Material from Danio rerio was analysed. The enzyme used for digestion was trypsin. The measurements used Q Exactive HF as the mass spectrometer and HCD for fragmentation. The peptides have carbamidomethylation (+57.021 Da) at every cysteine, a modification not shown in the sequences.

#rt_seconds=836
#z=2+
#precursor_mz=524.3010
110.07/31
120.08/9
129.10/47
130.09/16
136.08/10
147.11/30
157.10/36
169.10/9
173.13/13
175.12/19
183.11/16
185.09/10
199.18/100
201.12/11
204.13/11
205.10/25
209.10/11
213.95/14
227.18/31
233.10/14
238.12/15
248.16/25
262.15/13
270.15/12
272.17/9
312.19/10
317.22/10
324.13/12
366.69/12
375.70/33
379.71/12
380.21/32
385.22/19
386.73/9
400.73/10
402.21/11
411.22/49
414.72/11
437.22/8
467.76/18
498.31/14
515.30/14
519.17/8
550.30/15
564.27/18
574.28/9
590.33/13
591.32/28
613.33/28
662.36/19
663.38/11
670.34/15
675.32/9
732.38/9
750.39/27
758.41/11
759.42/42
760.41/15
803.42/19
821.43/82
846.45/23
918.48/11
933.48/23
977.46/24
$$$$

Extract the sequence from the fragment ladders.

The precursor m/z of 524.3010 at charge 2+ translates to a neutral mass of 1046.587 Da.

y series | from C-terminus | start H2O + H+ (19.018):
y1 147.11: +128.09 = K
y2 248.16: +101.05 = T
y3 385.22: +137.06 = H
y4 498.31: +113.09 = L/I
y5 613.33: +115.02 = D
y6 750.39: +137.06 = H
y7 821.43: +71.04 = A
Delta mass, final y ion to intact peptide (MH+): 226.16 = tentatively L/I + L/I

b ladder (N-terminus first), start = proton (1.007):
b2 227.18: +226.17 = tentatively L/I + L/I
b(n) 550.30: +323.12 = tentatively H + W, order unknown

These singly charged ions give only part of the sequence: <gap 226.17>AHDLHTK. Each L may be isoleucine.

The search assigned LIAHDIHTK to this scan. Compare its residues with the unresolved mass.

The gap of 226.17 is LI, calculated 226.168.
The peptide's calculated mass is 1046.587 Da.

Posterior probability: 99%
Interpreted peaks:
* 147.11 = y(1)
* 248.16 = y(2)
* 385.22 = y(3)
* 498.31 = y(4)
* 613.33 = y(5)
* 750.39 = y(6)
* 375.70 = y(6)^2
* 821.43 = y(7)
* 411.22 = y(7)^2
* 467.76 = y(8)^2
* 227.18 = b(2)
* 550.30 = b(5)
* 400.73 = b(7)^2
* 129.10 = y(1)-H2O
* 130.09 = y(1)-NH3
* 732.38 = y(6)-H2O
* 366.69 = y(6)-H2O^2
* 803.42 = y(7)-H2O
* 402.21 = y(7)-H2O^2
* 199.18 = a(2)
* 515.30 = precursor-H2O^2
* 209.10 = int. AH
* 324.13 = int. AHD
* 437.22 = int. IAHD
* 110.07 = Imm-H